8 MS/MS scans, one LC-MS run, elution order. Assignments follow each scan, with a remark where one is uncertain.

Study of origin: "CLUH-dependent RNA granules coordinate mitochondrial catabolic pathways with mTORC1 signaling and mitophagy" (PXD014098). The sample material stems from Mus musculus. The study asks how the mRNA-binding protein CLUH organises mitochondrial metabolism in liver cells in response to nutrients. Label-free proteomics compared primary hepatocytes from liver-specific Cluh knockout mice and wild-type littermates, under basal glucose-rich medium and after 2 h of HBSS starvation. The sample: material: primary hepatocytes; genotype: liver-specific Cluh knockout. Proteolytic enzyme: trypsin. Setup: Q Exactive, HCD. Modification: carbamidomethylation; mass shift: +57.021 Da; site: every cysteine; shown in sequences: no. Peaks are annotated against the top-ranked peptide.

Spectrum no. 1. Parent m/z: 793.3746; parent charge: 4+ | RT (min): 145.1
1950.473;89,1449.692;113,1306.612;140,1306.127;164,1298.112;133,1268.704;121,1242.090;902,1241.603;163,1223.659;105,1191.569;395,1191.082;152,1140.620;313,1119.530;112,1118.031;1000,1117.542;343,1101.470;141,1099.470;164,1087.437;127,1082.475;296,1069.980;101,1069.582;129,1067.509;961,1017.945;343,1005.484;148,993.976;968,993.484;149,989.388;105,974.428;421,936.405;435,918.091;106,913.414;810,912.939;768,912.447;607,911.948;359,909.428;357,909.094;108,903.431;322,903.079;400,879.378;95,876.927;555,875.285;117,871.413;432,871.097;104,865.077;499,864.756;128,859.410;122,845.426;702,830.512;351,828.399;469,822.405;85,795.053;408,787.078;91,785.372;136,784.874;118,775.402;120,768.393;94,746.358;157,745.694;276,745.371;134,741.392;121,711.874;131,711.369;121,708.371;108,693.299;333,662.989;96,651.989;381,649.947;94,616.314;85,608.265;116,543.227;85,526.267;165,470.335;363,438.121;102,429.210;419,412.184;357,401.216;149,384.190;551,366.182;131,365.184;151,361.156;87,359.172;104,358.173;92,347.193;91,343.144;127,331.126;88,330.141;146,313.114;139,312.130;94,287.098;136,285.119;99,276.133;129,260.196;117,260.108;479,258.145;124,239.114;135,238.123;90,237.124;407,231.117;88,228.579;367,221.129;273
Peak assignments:
- y3+, 347.193
- y9++, 526.267
- y12++, 711.369
- y15++, 876.927
- y16++, 912.447
- y17++, 993.976
- y17+++, 662.989
- y18++, 1067.509
- y19++, 1118.031
- y19+++, 745.694
- y20++, 1191.569
- y21++, 1242.090
- y21+++, 828.399
- y22++, 1306.127
- y22+++, 871.097
- b4+, 330.141
- b5+, 429.210
- b24+++, 909.094
- y2-H2O+, 258.145
- y16-H2O++, 903.431
- b4-H2O+, 312.130
- b4-NH3+, 313.114
- b5-NH3+, 412.184
- b6-NH3+, 543.227
- a5+, 401.216
- internal-MQT-H2O, 343.144
- internal-GSNV, 358.173
- internal-MQT, 361.156
- y12++ isotope, 711.874
Leading candidate: AGSNVMQTFTFYASEDKLEN[Deamidated]RGNYVAEK, probability 55% / AGSNVMQTFTFYASEDKLENRGN[Deamidated]YVAEK, probability 40%
The doubt is over which residue is modified.

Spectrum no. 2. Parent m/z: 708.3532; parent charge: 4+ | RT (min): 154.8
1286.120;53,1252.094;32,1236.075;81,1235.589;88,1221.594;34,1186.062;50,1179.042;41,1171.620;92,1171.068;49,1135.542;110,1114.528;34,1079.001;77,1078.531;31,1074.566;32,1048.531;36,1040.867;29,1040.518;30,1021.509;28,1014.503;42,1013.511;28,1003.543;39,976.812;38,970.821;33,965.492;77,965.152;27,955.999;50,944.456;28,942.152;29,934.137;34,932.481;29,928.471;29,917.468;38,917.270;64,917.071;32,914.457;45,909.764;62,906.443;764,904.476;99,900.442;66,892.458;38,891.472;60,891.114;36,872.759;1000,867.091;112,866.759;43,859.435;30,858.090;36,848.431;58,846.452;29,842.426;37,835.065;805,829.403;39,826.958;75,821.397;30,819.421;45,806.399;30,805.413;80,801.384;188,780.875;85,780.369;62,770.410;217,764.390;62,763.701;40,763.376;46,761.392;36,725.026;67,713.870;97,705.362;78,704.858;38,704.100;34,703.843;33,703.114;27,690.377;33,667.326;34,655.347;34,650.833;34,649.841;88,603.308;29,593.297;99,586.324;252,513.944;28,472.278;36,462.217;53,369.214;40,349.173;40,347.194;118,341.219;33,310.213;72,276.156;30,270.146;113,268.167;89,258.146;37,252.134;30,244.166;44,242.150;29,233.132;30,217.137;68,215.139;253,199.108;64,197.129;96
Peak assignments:
- y2+, 276.156
- y3+, 347.194
- y4+, 462.217
- y11++, 667.326
- y13++, 780.369
- y16++, 965.492
- y20+++, 801.384
- y21++, 1252.094
- y21+++, 835.065
- y22+++, 872.759
- y23+++, 906.443
- b2+, 215.139
- b18++, 1078.531
- y2-H2O+, 258.146
- y8-H2O+, 944.456
- y17-H2O++, 1013.511
- y19-NH3++, 1135.542
- b2-H2O+, 197.129
- b3-H2O+, 310.213
- parent-NH3++++, 704.100
- internal-TP, 199.108
- y13++ isotope, 780.875
Leading candidate: ITITN[Deamidated]DQNRLTPEEIERMVNDAEK, probability 30% / ITITNDQN[Deamidated]RLTPEEIERMVNDAEK, probability 30% / ITITNDQ[Deamidated]NRLTPEEIERMVNDAEK, probability 25%
The doubt is over which residue is modified.

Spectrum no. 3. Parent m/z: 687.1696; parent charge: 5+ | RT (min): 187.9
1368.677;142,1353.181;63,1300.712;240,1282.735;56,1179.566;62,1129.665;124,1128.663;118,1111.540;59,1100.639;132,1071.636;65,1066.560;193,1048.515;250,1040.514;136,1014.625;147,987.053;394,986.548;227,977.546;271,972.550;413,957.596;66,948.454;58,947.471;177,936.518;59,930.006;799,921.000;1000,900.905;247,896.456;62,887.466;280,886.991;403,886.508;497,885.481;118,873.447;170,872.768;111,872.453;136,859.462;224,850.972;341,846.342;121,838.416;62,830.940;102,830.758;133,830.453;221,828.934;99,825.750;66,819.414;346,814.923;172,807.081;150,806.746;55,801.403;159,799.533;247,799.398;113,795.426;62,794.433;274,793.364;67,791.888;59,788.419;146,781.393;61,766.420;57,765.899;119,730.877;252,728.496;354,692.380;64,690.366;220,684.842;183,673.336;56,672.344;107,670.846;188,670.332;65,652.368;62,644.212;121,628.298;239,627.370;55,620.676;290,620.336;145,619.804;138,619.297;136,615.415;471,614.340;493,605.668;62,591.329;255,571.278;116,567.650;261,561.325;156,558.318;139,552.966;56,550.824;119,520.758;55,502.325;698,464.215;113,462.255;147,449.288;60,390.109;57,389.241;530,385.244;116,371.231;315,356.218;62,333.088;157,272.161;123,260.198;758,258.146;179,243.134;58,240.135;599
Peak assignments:
- y2+, 260.198
- y3+, 389.241
- y4+, 502.325
- y5+, 615.415
- y6+, 728.496
- y7+, 799.533
- y9+, 957.596
- y10+, 1014.625
- y11+, 1071.636
- y12+, 1128.663
- y14+, 1300.712
- y15++, 730.877
- y17++, 830.940
- b4+, 449.288
- b7+, 788.419
- b8+, 859.462
- b9+, 972.550
- b10+, 1100.639
- b10++, 550.824
- b13++, 692.380
- b15++, 794.433
- b16++, 850.972
- b16+++, 567.650
- b17+++, 591.329
- b18++, 930.006
- b18+++, 620.336
- b19++, 986.548
- b20++, 1066.560
- b24+++, 806.746
- b25+++, 825.750
- y3-H2O+, 371.231
- b18-H2O++, 921.000
- b19-H2O++, 977.546
- internal-EK-H2O, 240.135
- internal-IE, 243.134
- internal-EK, 258.146
- internal-LAS, 272.161
- internal-CN[Deamidated]G, 333.088
- internal-LIE, 356.218
- internal-LASI, 385.244
- internal-CN[Deamidated]GG, 390.109
- b18+++ isotope, 620.676
- b24+++ isotope, 807.081
- b19++ isotope, 987.053
- y12+ isotope, 1129.665
Leading candidate: IVVHMAHALKPGEFGLASICN[Deamidated]GGGGASALLIEKL, probability 95%
Explained intensity: 60% | Backbone bonds with an ion: 22 of 33 | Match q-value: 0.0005

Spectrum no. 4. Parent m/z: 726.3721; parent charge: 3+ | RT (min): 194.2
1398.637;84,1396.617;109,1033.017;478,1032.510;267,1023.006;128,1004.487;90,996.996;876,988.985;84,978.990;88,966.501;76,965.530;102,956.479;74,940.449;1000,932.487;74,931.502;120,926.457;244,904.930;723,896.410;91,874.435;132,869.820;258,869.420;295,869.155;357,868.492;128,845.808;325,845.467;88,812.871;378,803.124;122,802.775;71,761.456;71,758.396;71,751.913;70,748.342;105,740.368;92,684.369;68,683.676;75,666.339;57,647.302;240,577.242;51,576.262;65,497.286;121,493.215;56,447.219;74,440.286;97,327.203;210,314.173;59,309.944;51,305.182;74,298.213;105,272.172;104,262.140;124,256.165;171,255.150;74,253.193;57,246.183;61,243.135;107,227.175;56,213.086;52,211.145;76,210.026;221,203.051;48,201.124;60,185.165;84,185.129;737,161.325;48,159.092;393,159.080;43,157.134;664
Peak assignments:
- y2+, 262.140
- y4+, 447.219
- y5+, 576.262
- y6+, 647.302
- y8+, 874.435
- y12+, 1396.617
- y13++, 748.342
- y14++, 812.871
- y15++, 869.420
- y16++, 904.930
- y17++, 940.449
- y18++, 996.996
- y19++, 1032.510
- b2+, 185.129
- b3+, 298.213
- b5+, 440.286
- y16-NH3++, 896.410
- a2+, 157.134
- internal-LE, 243.135
- internal-AIA, 256.165
- internal-ALE, 314.173
- internal-AIAA, 327.203
- y19++ isotope, 1033.017
Leading candidate: IAIAALEVLEEENLAENADK with a sodium ion in place of a proton (+21.982 Da); the site is not settled, probability 90%

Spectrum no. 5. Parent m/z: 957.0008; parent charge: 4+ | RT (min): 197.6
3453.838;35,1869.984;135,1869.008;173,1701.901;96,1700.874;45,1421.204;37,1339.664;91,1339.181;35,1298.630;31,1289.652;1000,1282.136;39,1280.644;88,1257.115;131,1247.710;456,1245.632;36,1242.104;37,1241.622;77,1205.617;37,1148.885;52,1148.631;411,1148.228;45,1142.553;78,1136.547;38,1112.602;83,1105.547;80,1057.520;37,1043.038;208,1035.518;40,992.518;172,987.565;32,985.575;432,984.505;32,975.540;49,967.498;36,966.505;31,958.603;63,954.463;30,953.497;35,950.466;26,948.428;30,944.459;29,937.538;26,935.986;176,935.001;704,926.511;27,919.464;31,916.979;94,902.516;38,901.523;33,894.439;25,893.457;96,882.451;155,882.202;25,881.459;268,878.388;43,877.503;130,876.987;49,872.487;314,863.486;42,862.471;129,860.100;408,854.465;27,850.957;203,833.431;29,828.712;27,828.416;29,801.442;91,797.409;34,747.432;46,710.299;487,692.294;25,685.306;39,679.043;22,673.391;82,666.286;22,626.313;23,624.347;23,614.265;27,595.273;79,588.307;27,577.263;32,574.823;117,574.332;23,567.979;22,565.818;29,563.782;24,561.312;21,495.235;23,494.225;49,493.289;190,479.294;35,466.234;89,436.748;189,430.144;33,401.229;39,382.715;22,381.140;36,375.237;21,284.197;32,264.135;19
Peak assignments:
- y3+, 375.237
- y7+, 747.432
- y8+, 862.471
- y9+, 975.540
- y10+, 1112.602
- y16+, 1700.874
- y16++, 850.957
- y18+, 1869.008
- y18++, 935.001
- y19++, 992.518
- y20++, 1043.038
- y23++, 1205.617
- y25++, 1289.652
- y25+++, 860.100
- y26++, 1339.181
- b7+, 673.391
- b8+, 801.442
- b8++, 401.229
- b9+, 872.487
- b9++, 436.748
- b10+, 985.575
- b10++, 493.289
- b11+, 1148.631
- b11++, 574.823
- b12+, 1247.710
- b12++, 624.347
- y25-H2O++, 1280.644
- b9-H2O+, 854.465
- b11-H2O++, 565.818
- internal-PAD[Dehydrated]D, 381.140
- internal-PAD[Dehydrated]DL, 494.225
- internal-PAD[Dehydrated]DLT, 595.273
Leading candidate: KGSITSVQAIYVPAD[Dehydrated]DLTDPAPATTFAHLDATTVLSR, probability 20% / KGSITSVQAIYVPADD[Dehydrated]LTDPAPATTFAHLDATTVLSR, probability 20%
The doubt is over which residue is modified.

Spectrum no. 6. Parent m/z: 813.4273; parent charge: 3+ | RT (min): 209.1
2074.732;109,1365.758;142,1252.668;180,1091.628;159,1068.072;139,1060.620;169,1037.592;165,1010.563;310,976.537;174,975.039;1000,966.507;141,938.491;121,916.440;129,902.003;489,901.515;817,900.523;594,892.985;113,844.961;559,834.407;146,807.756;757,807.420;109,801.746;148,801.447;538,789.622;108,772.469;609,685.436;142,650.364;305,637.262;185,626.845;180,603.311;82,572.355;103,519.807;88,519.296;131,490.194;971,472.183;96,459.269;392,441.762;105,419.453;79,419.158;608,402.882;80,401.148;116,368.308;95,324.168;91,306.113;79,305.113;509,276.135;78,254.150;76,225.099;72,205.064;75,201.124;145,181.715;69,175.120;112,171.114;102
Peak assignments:
- y1+, 175.120
- y4+, 459.269
- y5+, 572.355
- y6+, 685.436
- y7+, 772.469
- y8+, 900.523
- y9+, 1037.592
- y9++, 519.296
- y11+, 1252.668
- y11++, 626.845
- y12+, 1365.758
- y14++, 801.447
- y15++, 844.961
- y16++, 901.515
- y17++, 975.039
- y18++, 1010.563
- b2+, 305.113
- b3+, 419.158
- b4+, 490.194
- b5+, 637.262
- y8-H2O++, 441.762
- y16-NH3++, 892.985
- b3-H2O+, 401.148
- b4-H2O+, 472.183
- parent-H2O+++, 807.420
- parent-NH3+++, 807.756
- internal-LG, 171.114
- internal-LS, 201.124
- internal-SH, 225.099
- internal-SHV, 324.168
Leading candidate: [Formyl]-FENAFLSHVISQHQSLLGNIR, probability 85%
Explained intensity: 76% | Backbone bonds with an ion: 15 of 20 | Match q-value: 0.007

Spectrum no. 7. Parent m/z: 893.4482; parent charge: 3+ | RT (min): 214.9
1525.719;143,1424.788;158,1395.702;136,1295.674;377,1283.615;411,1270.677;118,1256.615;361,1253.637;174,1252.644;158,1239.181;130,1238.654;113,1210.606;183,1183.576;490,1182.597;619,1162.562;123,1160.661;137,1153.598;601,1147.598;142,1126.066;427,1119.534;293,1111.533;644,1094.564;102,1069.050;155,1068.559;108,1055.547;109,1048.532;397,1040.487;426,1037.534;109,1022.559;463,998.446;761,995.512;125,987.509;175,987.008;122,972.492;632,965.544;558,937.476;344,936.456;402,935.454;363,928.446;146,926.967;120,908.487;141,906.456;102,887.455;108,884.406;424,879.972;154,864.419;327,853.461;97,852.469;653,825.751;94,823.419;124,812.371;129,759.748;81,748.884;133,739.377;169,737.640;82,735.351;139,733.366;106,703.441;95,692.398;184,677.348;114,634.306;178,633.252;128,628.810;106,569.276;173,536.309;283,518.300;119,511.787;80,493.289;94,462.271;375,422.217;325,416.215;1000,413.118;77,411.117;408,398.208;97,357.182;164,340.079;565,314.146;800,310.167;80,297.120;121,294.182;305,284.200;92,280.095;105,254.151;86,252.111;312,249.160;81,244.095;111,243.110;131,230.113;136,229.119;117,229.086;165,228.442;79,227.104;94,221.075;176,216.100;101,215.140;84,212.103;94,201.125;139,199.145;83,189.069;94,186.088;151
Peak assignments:
- y4+, 416.215
- y9+, 972.492
- y10+, 1119.534
- y11+, 1256.615
- y11++, 628.810
- y14++, 823.419
- y15++, 879.972
- y16++, 937.476
- y17++, 987.008
- y18++, 1068.559
- y19++, 1126.066
- y20++, 1182.597
- b2+, 186.088
- b3+, 314.146
- y4-H2O+, 398.208
- y9-CH4SO+, 908.487
- y13-NH3++, 733.366
- b3-NH3+, 297.120
- parent-NH3+++, 887.455
- y17++ isotope, 987.509
Leading candidate: NAQLDYVDLYIIHFPM[Oxidation]ALQPGDK as its M+1 isotope, probability 95%
Explained intensity: 26% | Backbone bonds with an ion: 12 of 22 | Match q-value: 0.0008

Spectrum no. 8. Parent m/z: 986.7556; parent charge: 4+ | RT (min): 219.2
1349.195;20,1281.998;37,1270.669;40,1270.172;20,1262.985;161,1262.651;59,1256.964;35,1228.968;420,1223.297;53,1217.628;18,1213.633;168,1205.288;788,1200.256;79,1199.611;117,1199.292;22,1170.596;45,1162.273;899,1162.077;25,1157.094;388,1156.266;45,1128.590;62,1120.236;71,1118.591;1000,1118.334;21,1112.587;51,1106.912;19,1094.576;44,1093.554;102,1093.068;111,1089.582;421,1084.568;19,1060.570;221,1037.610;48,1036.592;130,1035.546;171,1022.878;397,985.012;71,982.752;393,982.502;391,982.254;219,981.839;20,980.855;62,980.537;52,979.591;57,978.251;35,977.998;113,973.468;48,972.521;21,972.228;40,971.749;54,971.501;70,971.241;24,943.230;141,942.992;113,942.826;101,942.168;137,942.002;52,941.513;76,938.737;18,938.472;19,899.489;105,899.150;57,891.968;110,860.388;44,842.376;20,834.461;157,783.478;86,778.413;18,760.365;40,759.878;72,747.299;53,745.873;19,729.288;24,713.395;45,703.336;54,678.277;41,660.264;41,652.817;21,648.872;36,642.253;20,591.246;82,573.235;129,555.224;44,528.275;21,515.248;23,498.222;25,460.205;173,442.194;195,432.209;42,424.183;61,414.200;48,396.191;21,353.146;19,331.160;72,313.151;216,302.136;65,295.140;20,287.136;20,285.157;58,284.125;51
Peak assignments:
- y13++, 648.872
- y14++, 713.395
- y16++, 834.461
- y17++, 891.968
- y18++, 941.513
- y20++, 1035.546
- y21++, 1093.068
- y22++, 1128.590
- y23++, 1157.094
- y24++, 1213.633
- y25++, 1270.172
- y26+++, 899.150
- y27+++, 942.168
- y29+++, 1022.878
- y30+++, 1060.570
- y31+++, 1089.582
- y32+++, 1118.591
- y33+++, 1162.273
- y34+++, 1205.288
- y35+++, 1228.968
- y36+++, 1262.651
- b4+, 331.160
- b5+, 460.205
- b6+, 591.246
- b7+, 678.277
- b13++, 703.336
- b14++, 759.878
- b4-H2O+, 313.151
- b5-H2O+, 442.194
- b6-H2O+, 573.235
- b7-H2O+, 660.264
- b8-H2O+, 747.299
- b9-H2O+, 860.388
- b10-H2O+, 973.468
- a5+, 432.209
- parent-H2O++++, 982.254
- parent-NH3++++, 982.502
- internal-TAE-H2O, 284.125
- internal-TAE, 302.136
- internal-LEER, 528.275
- y26+++ isotope, 899.489
- parent-NH3++++ isotope, 982.752
- y36+++ isotope, 1262.985
- y25++ isotope, 1270.669
Leading candidate: TGTAEMSSILEERILGADTSVDLEETGRVLSIGD[Dehydrated]GIAR, probability 45% / TGTAEMSSILEERILGADTSVDLEETGRVLS[Dehydrated]IGDGIAR, probability 15% / TGTAEMSSILEERILGADTSVDLEET[Dehydrated]GRVLSIGDGIAR, probability 15%
The doubt is over which residue is modified.